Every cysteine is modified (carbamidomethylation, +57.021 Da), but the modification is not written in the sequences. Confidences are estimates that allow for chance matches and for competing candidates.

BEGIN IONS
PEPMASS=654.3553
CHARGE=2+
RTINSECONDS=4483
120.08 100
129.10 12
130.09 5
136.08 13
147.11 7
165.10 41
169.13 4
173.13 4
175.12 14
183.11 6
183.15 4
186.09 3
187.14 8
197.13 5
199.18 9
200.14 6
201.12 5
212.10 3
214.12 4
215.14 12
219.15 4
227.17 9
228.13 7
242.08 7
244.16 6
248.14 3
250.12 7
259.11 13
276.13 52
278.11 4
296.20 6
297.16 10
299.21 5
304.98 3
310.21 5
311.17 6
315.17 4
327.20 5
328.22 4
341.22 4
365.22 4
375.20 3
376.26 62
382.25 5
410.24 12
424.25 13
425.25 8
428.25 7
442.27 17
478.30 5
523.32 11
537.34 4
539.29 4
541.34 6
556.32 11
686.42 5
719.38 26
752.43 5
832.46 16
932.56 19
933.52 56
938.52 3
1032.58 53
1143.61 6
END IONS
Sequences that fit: {"FQVTLYNPLGR": 0.99}
Modifications: none
Error: -5.6 ppm
Matched intensity: 58%
Organism: Mus musculus
Observed mass: 1306.696 Da
Stretches of unproven order: F1-Q2, P8-G10
Matched peaks: 120.08 (imm F), 136.08 (imm Y), 173.13 (VT-CO internal), 175.12 (y_1+), 183.11 (VT-H2O internal), 187.14 (TL-CO internal), 197.13 (TL-H2O internal), 200.14 (QV-CO internal), 201.12 (VT internal), 212.10 (NP internal), 215.14 (TL internal), 228.13 (QV internal), 248.14 (a_2+), 250.12 (YN-CO internal), 259.11 (b_2-NH3+), 276.13 (b_2+), 278.11 (YN internal), 375.20 (b_3+), 425.25 (y_4-NH3+), 442.27 (y_4+), 539.29 (y_5-NH3+), 556.32 (y_5+), 719.38 (y_6+), 832.46 (y_7+), 933.52 (y_8+), 1032.58 (y_9+), 1143.61 (y_10-NH3+)

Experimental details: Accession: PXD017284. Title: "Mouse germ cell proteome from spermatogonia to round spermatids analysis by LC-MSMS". Organism: Mus musculus. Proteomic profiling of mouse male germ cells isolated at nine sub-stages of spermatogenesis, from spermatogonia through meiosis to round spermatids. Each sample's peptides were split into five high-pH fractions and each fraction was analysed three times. Enzymatic digestion was performed using trypsin. Instrument: Q Exactive HF; fragmentation: HCD.